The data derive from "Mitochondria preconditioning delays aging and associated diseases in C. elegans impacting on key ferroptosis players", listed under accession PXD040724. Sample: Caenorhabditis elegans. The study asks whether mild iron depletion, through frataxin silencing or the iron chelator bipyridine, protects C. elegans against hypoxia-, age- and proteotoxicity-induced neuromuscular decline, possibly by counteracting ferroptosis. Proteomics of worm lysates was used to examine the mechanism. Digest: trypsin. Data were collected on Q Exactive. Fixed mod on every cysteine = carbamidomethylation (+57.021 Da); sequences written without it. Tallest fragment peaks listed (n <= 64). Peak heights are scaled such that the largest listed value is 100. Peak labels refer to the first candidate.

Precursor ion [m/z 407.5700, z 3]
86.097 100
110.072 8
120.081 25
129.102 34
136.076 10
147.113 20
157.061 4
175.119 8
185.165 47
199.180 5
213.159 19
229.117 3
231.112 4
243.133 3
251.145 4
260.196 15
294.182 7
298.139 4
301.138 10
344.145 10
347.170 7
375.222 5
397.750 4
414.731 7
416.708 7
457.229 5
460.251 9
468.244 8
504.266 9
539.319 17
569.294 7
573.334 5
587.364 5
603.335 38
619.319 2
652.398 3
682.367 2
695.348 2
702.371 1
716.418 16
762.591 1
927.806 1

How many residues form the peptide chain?
Residue count: 11.

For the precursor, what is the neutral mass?
It comes to 1219.688 Da, via (m/z − 1.00728) × 3.

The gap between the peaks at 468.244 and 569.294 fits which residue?
Delta = 101.050; match: threonine (T) (residue mass 101.048).

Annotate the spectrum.
- L/I immonium, 86.10
- F immonium, 120.08
- y1-H2O, 129.10
- y1, 147.11
- y2, 294.18
- PEA internal, 298.14
- y4, 468.24
- b5, 539.32
- y5, 569.29
- b6, 652.40

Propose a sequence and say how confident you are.
1) KPEALLTSSFK - confident

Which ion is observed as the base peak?
It is L/I immonium at m/z 86.097: the immonium ion of leucine or isoleucine.

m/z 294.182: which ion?
The signal at m/z 294.182 corresponds to y2, namely the last 2 residues (FK), charge 1+.

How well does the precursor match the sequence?
We calculate m/z 407.5677, so the error is +5.7 ppm.

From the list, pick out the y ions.
y1, y2, y4 and y5.